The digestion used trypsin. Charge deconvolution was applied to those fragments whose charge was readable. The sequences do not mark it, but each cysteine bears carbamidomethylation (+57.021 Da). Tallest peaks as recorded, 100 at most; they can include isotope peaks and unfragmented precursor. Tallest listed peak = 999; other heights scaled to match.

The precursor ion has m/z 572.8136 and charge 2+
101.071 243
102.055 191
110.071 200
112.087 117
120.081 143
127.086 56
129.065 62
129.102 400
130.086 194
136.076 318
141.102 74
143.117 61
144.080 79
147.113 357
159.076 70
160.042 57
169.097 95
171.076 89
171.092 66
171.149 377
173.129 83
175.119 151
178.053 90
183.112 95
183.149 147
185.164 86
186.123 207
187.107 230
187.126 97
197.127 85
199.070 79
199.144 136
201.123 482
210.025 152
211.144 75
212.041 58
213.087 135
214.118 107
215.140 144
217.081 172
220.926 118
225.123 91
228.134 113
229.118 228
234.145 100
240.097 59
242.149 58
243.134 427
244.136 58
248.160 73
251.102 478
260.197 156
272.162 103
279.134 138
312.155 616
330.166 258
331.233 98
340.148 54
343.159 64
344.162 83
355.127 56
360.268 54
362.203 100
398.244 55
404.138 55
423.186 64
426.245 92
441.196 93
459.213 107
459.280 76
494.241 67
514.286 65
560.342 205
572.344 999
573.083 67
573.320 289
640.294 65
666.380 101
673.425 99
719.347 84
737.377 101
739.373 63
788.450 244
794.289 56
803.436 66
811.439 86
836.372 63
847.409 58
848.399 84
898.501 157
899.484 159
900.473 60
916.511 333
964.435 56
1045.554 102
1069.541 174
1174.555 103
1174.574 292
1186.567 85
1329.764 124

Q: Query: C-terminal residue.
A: Lysine (K)

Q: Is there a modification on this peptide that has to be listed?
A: No, there is none to report.

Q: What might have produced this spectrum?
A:
1) VEQDLTQALK, probability 0.99

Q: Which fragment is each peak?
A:
Imm-Q 101.071
Imm-E 102.055
y1-H2O 129.102
y1-NH3 130.086
y1 147.113
a2 201.123
b2 229.118
y2 260.197
y5-NH3^2 272.162
DLT-H2O internal 312.155
DLT internal 330.166
y3 331.233
b3-NH3 340.148
y5 560.342
y6 673.425
y7 788.450
y8-H2O 898.501
y8-NH3 899.484
y8 916.511
y9 1045.554

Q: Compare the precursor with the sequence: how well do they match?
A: Theory gives m/z 572.8141; the error is then -0.8 ppm.

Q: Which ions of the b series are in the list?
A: b2.